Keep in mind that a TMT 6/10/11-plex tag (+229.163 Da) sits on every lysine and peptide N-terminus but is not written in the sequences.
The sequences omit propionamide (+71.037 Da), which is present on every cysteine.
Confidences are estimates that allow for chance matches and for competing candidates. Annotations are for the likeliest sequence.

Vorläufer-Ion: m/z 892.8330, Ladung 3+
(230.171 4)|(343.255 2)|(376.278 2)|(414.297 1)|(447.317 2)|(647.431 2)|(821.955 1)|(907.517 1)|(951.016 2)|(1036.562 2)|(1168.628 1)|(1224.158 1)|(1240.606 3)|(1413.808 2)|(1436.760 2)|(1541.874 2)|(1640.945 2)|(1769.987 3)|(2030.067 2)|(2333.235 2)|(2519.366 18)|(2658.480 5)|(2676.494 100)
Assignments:
y1	376.28
y2	447.32
y4	647.43
y6	907.52
y7	1036.56
b1	343.26
b2	414.30
b8	1413.81
b9	1541.87
b10	1640.95
b11	1769.99
b12^2	951.02
b13	2030.07
precursor	2676.49
cleaved tag	230.17
Best hit: LAQQEKQEQVEMESLAK
How sure: 99%
Modified residues: only the fixed ones; Precursor mass error: -0.0 ppm; Backbone bonds with an ion: 10 of 16; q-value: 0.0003; Protein: MICOS complex subunit Mic60 (Immt, Q8CAQ8); Position in protein: 205-221; Taxon: Mus musculus; Neutral mass: 2675.477 Da; Order not fixed by the main ion series: Q3-E8, S14-L15

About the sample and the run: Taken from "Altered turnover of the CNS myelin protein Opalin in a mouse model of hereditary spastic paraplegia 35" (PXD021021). Source species: Mus musculus. The sample: material: brain myelin; mixed conditions: wild type and FA2H knockout at 6, 13 and 17 months. Proteolysis: trypsin. Which instrument? LTQ Orbitrap Velos. The software merged each recognised isotope cluster into one peak at charge 1.